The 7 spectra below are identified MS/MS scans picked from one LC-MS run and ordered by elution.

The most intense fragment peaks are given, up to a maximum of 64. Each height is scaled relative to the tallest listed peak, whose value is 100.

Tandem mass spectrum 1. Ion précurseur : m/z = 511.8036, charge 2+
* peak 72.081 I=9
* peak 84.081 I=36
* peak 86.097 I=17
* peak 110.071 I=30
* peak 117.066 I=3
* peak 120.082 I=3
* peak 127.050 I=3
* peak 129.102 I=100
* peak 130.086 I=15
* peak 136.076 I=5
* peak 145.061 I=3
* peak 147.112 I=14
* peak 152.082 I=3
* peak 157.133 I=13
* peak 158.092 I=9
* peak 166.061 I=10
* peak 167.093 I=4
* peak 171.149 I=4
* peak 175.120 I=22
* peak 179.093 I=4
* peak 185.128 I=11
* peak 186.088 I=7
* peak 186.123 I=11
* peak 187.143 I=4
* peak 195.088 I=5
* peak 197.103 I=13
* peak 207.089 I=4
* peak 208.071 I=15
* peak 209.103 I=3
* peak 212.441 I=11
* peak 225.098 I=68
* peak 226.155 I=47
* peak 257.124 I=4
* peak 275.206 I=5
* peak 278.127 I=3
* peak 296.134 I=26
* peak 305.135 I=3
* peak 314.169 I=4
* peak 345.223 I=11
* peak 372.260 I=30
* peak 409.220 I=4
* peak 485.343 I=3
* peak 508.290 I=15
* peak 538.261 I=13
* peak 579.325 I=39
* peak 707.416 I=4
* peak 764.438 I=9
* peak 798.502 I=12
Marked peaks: 147.112 is y1 +K, 275.206 is y2 +K, 372.260 is y3 +P, 485.343 is y4 +L, 798.502 is y7 +AIE, 225.098 is b2 +SH, 296.134 is b3 +A, 409.220 is b4 +I, 538.261 is b5 +E, 129.102 is y1-H2O, 130.086 is y1-NH3, 207.089 is b2-H2O, 278.127 is b3-H2O, 197.103 is a2, 314.169 is int. AIE, 84.081 is immonium K-NH3, 86.097 is immonium L/I, 110.071 is immonium H
Possible peptides:
1. SHAIELPKK (prob. 0.99)

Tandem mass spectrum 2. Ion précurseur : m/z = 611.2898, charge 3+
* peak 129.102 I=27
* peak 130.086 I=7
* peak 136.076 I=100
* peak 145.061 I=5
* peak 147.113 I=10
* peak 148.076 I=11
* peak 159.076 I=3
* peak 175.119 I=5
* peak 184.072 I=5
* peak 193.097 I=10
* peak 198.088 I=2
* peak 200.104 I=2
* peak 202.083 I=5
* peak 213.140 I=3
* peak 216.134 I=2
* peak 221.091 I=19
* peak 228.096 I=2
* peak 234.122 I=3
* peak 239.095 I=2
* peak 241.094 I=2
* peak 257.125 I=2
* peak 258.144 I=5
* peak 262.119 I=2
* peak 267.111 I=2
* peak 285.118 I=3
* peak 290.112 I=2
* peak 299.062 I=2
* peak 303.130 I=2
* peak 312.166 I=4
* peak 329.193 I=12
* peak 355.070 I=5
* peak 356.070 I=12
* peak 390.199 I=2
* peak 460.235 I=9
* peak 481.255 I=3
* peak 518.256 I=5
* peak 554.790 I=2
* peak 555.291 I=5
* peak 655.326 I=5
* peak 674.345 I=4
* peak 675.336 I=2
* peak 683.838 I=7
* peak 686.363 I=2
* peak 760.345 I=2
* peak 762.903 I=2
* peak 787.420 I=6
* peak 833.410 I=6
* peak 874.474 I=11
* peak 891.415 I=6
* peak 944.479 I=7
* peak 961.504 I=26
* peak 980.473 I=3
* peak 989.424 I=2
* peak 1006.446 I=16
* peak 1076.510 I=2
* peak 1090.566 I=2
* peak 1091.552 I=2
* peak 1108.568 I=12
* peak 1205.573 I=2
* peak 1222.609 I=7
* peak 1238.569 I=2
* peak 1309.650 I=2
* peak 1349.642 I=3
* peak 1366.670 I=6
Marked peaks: 147.113 is y1 +K, 390.199 is y3 +NE, 518.256 is y5 +GA, 874.474 is y8 +SLR, 961.504 is y9 +S, 481.255 is y9++, 1108.568 is y10 +F, 554.790 is y10++, 1222.609 is y11 +N, 1309.650 is y12 +S, 655.326 is y12++, 1366.670 is y13 +G, 683.838 is y13++, 221.091 is b2 +YG, 129.102 is y1-H2O, 130.086 is y1-NH3, 258.144 is y2-H2O, 944.479 is y9-NH3, 1090.566 is y10-H2O, 1091.552 is y10-NH3, 1349.642 is y13-NH3, 290.112 is b3-H2O, 193.097 is a2, 145.061 is int. GS, 159.076 is int. GT, 184.072 is int. SN-H2O, 202.083 is int. SN, 234.122 is int. NF-CO, 262.119 is int. NF, 303.130 is int. GSGT, 136.076 is immonium Y
Possible peptides:
1. YGSGTGSNFSSLRGANEK (prob. 0.99)

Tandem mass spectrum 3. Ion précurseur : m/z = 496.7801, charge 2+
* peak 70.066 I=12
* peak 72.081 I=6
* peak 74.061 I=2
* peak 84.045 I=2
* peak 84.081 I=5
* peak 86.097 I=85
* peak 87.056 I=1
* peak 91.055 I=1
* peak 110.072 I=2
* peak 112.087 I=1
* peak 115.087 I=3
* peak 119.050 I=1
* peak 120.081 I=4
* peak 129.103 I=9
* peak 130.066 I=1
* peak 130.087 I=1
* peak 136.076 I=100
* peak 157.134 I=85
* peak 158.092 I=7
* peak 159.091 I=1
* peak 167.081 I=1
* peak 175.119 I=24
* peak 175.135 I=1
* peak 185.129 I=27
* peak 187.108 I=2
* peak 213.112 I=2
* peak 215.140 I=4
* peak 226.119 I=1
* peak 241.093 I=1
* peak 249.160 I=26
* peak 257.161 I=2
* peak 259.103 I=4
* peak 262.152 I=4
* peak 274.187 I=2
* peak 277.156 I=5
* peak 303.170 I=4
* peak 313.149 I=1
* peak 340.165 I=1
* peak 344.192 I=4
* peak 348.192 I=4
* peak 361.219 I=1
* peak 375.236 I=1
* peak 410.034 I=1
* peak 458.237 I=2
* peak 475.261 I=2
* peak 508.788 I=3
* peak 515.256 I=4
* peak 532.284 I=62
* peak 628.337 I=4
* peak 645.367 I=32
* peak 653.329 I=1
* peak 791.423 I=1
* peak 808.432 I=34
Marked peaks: 175.119 is y1 +R, 274.187 is y2 +V, 361.219 is y3 +S, 475.261 is y4 +N, 532.284 is y5 +G, 645.367 is y6 +L, 808.432 is y7 +Y, 185.129 is b2 +AI, 348.192 is b3 +Y, 158.092 is y1-NH3, 257.161 is y2-NH3, 344.192 is y3-NH3, 458.237 is y4-NH3, 515.256 is y5-NH3, 628.337 is y6-NH3, 157.134 is a2, 187.108 is int. SV, 241.093 is int. GNS-H2O, 249.160 is int. IY-CO, 259.103 is int. GNS, 277.156 is int. IY, 72.081 is immonium V, 86.097 is immonium L/I, 87.056 is immonium N, 112.087 is immonium R-NH3, 136.076 is immonium Y
Possible peptides:
1. AIYLGNSVR (prob. 0.99)

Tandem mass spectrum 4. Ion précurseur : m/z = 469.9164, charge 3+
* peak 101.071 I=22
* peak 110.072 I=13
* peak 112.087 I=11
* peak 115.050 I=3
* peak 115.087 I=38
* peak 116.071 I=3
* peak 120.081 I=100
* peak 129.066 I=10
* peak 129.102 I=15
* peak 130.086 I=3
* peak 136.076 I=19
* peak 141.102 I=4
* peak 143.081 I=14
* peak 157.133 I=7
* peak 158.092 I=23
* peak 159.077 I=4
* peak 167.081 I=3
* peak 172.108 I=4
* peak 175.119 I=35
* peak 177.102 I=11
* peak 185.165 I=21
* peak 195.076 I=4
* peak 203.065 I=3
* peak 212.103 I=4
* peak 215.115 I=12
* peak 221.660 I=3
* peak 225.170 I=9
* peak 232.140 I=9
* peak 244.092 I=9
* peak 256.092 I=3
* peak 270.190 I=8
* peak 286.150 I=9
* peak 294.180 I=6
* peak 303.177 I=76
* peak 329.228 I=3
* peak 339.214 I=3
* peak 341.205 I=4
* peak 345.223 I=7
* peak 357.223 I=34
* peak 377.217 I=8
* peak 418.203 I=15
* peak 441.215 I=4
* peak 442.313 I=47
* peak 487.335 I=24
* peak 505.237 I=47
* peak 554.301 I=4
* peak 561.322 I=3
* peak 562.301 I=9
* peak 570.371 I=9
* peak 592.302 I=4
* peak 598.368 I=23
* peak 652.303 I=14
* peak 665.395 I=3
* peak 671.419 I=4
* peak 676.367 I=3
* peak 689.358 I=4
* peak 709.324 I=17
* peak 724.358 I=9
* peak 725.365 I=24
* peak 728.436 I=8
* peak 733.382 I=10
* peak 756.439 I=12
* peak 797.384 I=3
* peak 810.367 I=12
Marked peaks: 175.119 is y1 +R, 232.140 is y2 +G, 303.177 is y3 +A, 418.203 is y4 +D, 505.237 is y5 +S, 652.303 is y6 +F, 709.324 is y7 +G, 810.367 is y8 +T, 270.190 is b2 +RL, 357.223 is b3 +S, 598.368 is b5 +IQ, 756.439 is b7 +TG, 158.092 is y1-NH3, 215.115 is y2-NH3, 286.150 is y3-NH3, 339.214 is b3-H2O, 341.205 is b6-H2O++, 329.228 is a3, 570.371 is a5, 728.436 is a7, 129.066 is int. AG, 159.077 is int. TG, 203.065 is int. SD, 244.092 is int. DAG, 101.071 is immonium Q, 112.087 is immonium R-NH3, 120.081 is immonium F
Possible peptides:
1. RLSIQTGFSDAGR (prob. 0.99)

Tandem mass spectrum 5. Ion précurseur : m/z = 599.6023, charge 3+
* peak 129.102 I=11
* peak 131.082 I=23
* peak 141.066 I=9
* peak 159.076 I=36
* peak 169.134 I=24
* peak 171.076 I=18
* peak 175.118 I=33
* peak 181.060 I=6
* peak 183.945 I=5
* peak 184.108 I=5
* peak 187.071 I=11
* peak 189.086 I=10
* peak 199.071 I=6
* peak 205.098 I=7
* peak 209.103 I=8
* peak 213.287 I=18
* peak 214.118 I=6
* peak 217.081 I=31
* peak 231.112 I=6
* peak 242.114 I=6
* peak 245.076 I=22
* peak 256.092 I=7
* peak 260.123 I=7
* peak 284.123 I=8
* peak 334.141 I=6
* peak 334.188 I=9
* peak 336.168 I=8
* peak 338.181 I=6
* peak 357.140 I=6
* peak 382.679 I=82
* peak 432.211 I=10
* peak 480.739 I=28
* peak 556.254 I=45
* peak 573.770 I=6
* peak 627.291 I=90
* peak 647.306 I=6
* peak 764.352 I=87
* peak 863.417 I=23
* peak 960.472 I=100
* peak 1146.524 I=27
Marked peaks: 175.118 is y1 +R, 338.181 is y2 +Y, 556.254 is y4 +SM, 627.291 is y5 +A, 764.352 is y6 +H, 382.679 is y6++, 863.417 is y7 +V, 432.211 is y7++, 960.472 is y8 +P, 480.739 is y8++, 1146.524 is y10 +GE, 573.770 is y10++, 647.306 is y11++ +F, 159.076 is b2 +TG, 260.123 is b3 +T, 141.066 is b2-H2O, 242.114 is b3-H2O, 357.140 is b4-H2O, 131.082 is a2, 187.071 is int. GE, 189.086 is int. TD-CO, 199.071 is int. TD-H2O, 205.098 is int. FG, 209.103 is int. HA, 217.081 is int. TD, 245.076 is int. DE, 284.123 is int. GEP, 334.141 is int. EFG, 334.188 is int. PVH
Possible peptides:
1. TGTDEFGEPVHASMYR (prob. 0.99)

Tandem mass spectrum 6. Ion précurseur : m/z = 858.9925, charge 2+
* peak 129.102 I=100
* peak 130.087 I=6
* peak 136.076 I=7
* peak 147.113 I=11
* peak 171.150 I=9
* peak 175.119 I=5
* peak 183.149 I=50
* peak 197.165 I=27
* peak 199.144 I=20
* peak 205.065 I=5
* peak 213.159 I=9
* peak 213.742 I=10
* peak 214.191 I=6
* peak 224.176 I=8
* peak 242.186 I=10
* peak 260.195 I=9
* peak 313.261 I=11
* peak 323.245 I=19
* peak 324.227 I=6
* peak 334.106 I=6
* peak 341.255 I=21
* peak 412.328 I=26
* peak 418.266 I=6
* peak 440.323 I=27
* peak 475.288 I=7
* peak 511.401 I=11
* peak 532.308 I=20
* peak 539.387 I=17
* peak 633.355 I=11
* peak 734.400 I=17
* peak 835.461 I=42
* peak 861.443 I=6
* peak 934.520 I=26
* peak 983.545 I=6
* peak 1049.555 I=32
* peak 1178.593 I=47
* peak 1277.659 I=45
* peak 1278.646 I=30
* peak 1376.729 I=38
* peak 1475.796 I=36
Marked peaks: 147.113 is y1 +K, 260.195 is y2 +L, 418.266 is y4 +SA, 475.288 is y5 +G, 532.308 is y6 +G, 633.355 is y7 +T, 734.400 is y8 +T, 835.461 is y9 +T, 934.520 is y10 +V, 1049.555 is y11 +D, 1178.593 is y12 +E, 1277.659 is y13 +V, 1376.729 is y14 +V, 341.255 is b3 +KVI, 440.323 is b4 +V, 539.387 is b5 +V, 129.102 is y1-H2O, 130.087 is y1-NH3, 242.186 is y2-H2O, 323.245 is b3-H2O, 324.227 is b3-NH3, 313.261 is a3, 412.328 is a4, 171.150 is int. VV-CO, 199.144 is int. VV, 213.159 is int. VI
Possible peptides:
1. KVIVVEDVTTTGGSALK (prob. 0.95)

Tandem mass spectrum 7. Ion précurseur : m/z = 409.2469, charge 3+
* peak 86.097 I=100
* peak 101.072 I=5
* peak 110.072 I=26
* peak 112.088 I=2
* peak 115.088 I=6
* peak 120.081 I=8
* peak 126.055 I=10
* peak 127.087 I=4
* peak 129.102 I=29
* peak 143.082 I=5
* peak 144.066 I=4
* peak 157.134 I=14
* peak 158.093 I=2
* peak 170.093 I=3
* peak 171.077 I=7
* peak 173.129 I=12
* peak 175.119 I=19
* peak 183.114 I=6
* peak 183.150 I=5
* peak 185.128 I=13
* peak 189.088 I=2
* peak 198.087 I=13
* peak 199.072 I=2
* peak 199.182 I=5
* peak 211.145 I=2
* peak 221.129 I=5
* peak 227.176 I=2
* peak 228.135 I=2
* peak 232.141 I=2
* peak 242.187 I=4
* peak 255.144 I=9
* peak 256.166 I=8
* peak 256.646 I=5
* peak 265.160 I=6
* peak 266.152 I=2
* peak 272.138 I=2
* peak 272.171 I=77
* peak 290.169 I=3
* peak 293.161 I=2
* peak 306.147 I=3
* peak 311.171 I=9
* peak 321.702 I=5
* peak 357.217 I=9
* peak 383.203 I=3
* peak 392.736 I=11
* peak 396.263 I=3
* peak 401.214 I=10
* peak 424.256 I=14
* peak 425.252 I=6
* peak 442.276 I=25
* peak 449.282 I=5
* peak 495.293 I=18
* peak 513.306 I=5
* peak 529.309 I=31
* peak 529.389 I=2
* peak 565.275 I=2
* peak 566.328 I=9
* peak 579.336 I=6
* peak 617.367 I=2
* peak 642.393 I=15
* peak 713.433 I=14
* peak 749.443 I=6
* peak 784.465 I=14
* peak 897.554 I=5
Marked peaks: 175.119 is y1 +R, 272.171 is y2 +P, 401.214 is y3 +E, 529.309 is y4 +K, 265.160 is y4++, 642.393 is y5 +L, 321.702 is y5++, 713.433 is y6 +A, 357.217 is y6++, 784.465 is y7 +A, 392.736 is y7++, 897.554 is y8 +L, 449.282 is y8++, 513.306 is b5, 158.093 is y1-NH3, 255.144 is y2-NH3, 383.203 is y3-H2O, 256.646 is y4-NH3++, 198.087 is b2-H2O, 199.072 is b2-NH3, 311.171 is b3-H2O, 424.256 is b4-H2O, 495.293 is b5-H2O, 566.328 is b6-H2O, 101.072 is a1, 115.088 is int. AA-CO, 143.082 is int. AA, 157.134 is int. LA-CO, 185.128 is int. LA, 199.182 is int. IL-CO, 227.176 is int. IL, 242.187 is int. LK, 256.166 is int. LAA, 86.097 is immonium L/I, 112.088 is immonium R-NH3
Possible peptides:
1. QSILAALKEPR (prob. 0.99)

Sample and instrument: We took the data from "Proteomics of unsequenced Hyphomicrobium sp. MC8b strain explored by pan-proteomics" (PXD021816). Sample origin: Hyphomicrobium sp. MC8b. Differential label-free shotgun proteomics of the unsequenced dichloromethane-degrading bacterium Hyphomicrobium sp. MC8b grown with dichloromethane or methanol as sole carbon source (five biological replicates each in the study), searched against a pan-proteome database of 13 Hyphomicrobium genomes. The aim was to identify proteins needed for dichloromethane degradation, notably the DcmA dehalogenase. Conditions of this sample: strain: MC8b; material: cells; medium: mineral minimal medium; time: exponential phase; genome: PRJEB40967. Enzyme: trypsin. The mass spectrometer used for acquisition was Q Exactive HF.